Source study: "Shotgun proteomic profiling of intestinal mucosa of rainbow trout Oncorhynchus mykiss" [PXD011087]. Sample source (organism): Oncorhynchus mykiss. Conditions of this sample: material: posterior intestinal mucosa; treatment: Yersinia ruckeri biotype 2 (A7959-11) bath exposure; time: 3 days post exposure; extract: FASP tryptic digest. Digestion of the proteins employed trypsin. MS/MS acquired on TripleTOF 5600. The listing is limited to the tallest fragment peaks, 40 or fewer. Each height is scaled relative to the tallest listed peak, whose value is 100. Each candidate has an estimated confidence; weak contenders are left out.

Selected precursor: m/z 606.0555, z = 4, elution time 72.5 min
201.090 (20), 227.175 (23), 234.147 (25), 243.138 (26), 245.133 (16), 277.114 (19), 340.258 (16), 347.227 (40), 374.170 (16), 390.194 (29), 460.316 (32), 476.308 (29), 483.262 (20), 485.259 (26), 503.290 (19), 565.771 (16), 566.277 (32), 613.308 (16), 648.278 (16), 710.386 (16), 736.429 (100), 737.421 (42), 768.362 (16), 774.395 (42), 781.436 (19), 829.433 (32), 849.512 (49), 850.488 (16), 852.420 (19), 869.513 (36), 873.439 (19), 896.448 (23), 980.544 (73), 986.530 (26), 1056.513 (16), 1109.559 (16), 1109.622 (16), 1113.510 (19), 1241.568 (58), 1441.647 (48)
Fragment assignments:
234.147,y2
347.227,y3
460.316,y4
736.429,y6
849.512,y7
980.544,y8
710.386,b6
781.436,b7
896.448,b8
1056.513,b9
1113.510,b10
1241.568,b11
1441.647,b13
227.175,LL internal
245.133,ML internal
374.170,EML internal
Best match: KPLHYAADC(cam)GQAEMLEFLLSK
Chance of being right: 99%
PTMs: carbamidomethylation on C9
Molecular formula: C108H169N27O32S2
Matched intensity: 50%
Bonds covered: 12 of 20
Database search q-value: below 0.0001
Precursor neutral mass: 2420.193 Da
Residues the ladder does not order: K1-A6, A12-E13, E16-F17, S20-K21